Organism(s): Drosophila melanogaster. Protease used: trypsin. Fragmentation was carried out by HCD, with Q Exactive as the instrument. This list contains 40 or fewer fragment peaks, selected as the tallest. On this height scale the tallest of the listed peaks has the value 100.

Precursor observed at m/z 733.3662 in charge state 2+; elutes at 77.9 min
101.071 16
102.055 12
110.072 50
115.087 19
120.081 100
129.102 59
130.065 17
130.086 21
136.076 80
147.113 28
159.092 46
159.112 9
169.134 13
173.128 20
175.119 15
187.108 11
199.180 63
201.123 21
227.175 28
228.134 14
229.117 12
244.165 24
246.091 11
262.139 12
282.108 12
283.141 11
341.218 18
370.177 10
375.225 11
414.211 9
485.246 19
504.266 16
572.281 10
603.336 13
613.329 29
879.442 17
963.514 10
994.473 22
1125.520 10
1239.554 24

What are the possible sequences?
ILNMDFEVELDK (prob. 99%)

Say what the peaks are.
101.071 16 none
102.055 12 E immonium
110.072 50 none
115.087 19 none
120.081 100 F immonium
129.102 59 y1-H2O
130.065 17 none
130.086 21 y1-NH3
136.076 80 none
147.113 28 y1
159.092 46 none
159.112 9 none
169.134 13 none
173.128 20 none
175.119 15 none
187.108 11 none
199.180 63 a2
201.123 21 int(EV-CO)
227.175 28 b2
228.134 14 int(LN)
229.117 12 int(EV)
244.165 24 none
246.091 11 int(NM)
262.139 12 y2
282.108 12 none
283.141 11 none
341.218 18 b3
370.177 10 none
375.225 11 y3
414.211 9 none
485.246 19 none
504.266 16 y4
572.281 10 none
603.336 13 y5
613.329 29 none
879.442 17 y7
963.514 10 none
994.473 22 y8
1125.520 10 y9
1239.554 24 y10

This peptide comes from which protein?
ATP-dependent RNA helicase DDX47 (pths, Q9VIF6), residues 216 to 227.